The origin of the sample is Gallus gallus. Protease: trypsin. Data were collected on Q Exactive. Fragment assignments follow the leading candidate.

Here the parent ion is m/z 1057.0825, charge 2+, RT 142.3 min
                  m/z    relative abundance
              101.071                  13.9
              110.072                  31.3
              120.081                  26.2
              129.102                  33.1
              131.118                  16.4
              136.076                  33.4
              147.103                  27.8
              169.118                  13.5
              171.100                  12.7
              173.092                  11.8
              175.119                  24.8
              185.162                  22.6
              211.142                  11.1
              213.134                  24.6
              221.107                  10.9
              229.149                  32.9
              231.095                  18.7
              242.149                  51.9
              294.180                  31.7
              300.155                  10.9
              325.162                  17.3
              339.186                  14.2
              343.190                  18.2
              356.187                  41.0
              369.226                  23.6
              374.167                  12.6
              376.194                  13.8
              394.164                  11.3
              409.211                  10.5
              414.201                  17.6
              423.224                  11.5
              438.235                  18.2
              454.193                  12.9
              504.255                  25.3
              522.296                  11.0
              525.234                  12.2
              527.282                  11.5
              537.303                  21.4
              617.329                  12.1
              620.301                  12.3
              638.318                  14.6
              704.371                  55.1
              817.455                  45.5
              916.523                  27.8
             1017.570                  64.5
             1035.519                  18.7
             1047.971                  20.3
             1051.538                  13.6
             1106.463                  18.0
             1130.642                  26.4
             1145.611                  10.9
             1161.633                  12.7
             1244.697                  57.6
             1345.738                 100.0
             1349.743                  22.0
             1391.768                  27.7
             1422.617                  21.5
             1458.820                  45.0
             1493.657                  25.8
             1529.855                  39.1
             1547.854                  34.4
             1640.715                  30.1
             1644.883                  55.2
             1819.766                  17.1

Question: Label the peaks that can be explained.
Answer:
- y1+ +R, 175.119
- y3+ +SN, 376.194
- y4+ +Q, 504.255
- y5+ +I, 617.329
- y6+ +S, 704.371
- y7+ +L, 817.455
- y8+ +V, 916.523
- y9+ +T, 1017.570
- y10+ +L, 1130.642
- y11+ +N, 1244.697
- y12+ +T, 1345.738
- y13+ +L, 1458.820
- y14+ +A, 1529.855
- y15+ +D, 1644.883
- b2+ +LQ, 242.149
- b3+ +N, 356.187
- b6-NH3+, 638.318
- b13-H2O+, 1391.768
- int LDA, 300.155
- immonium Q, 101.071

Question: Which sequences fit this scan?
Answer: LQNLDALTNLTVLSIQSNR [confident]

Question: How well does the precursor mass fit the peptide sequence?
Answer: m/z (calc) = 1057.0842; error = -1.6 ppm.

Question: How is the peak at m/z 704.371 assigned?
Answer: The annotation at m/z 704.371 is y6+, which stands for the last 6 residues (SIQSNR), charge 1+.

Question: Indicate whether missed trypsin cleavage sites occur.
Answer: No.

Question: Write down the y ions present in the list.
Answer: y1, y3, y4, y5, y6, y7, y8, y9, y10, y11, y12, y13, y14 and y15.